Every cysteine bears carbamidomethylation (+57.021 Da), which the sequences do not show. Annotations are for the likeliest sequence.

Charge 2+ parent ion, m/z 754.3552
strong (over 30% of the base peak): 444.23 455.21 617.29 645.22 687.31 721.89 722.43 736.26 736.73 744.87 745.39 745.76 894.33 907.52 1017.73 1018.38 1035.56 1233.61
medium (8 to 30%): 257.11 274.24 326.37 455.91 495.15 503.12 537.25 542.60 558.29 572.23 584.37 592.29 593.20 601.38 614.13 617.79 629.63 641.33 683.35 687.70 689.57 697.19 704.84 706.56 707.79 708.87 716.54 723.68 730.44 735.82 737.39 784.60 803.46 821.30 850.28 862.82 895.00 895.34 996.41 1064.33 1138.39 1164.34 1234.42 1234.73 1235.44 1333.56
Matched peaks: {"y4": 444.23, "b5-H2O": 455.21, "y5": 558.29, "b6-NH3": 584.37, "b6": 601.38, "b7-NH3": 641.33, "y6": 687.31, "p-H2O 2+": 745.39, "b8-H2O": 803.46, "b8": 821.30, "y7": 850.28, "y8": 907.52, "y9": 1035.56, "b10": 1064.33, "y10": 1164.34, "b13": 1333.56}
Likeliest peptide: GTGQEQGYENGVLR
Conf.: 98%
Mods: none
Chemical formula: C62H98N20O24
Theoretical neutral mass: 1506.7063 Da
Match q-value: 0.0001
Protein: RecF/RecN/SMC N-terminal domain-containing protein (AB1Y20_023134, A0AB34JFV5)
Neutral mass: 1506.696 Da

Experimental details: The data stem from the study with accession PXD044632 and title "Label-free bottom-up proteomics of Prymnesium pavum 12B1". In terms of species, the sample is from Prymnesium parvum. Sample details: strain: 12B1; material: lyophilized cell pellet; extract: tryptic peptides (urea/SDS lysate). Digest: trypsin. Instrument: Orbitrap Fusion (fragmentation by CID). Fragment tolerance: 0.5 m/z.